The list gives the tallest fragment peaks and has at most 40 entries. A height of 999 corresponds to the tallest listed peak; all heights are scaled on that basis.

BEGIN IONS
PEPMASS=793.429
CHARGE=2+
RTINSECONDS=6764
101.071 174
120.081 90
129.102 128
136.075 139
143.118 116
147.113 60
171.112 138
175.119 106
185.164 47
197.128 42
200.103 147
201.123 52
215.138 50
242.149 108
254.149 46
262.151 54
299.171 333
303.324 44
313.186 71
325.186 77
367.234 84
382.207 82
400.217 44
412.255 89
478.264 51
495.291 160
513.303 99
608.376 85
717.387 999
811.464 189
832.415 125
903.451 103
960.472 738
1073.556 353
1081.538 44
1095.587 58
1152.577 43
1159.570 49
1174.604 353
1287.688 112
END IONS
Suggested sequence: GLQLTIGADPTGTVSR (confidence 0.99)
PTMs: none | Formula: C67H116N20O24 | Theoretical neutral mass: 1584.8471 Da | Cleavages seen: 10 of 15 | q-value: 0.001
Labelled peaks: 175.119 y1 | 262.151 y2 | 717.387 y7 | 832.415 y8 | 903.451 y9 | 960.472 y10 | 1073.556 y11 | 1174.604 y12 | 1287.688 y13 | 171.112 b2 | 299.171 b3 | 412.255 b4 | 513.303 b5 | 495.291 b5-H2O | 608.376 b6-H2O | 143.118 a2 | 197.128 internal LT-H2O | 201.123 internal TV | 215.138 internal LT | 242.149 internal LQ | 101.071 imm(Q)

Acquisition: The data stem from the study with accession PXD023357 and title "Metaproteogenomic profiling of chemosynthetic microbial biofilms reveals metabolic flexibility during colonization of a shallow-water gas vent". Recorded for this sample: organism: microbial mat metagenome (Epsilon- and Gammaproteobacteria); material: filamentous microbial biofilm; setting: shallow-water marine gas vent, about 3 m depth; extract: total protein, Laemmli buffer and urea, in-gel trypsin digest; method: label-free nanoLC-MS/MS, C18, Q Exactive HF, data-dependent acquisition. Cleaved with trypsin.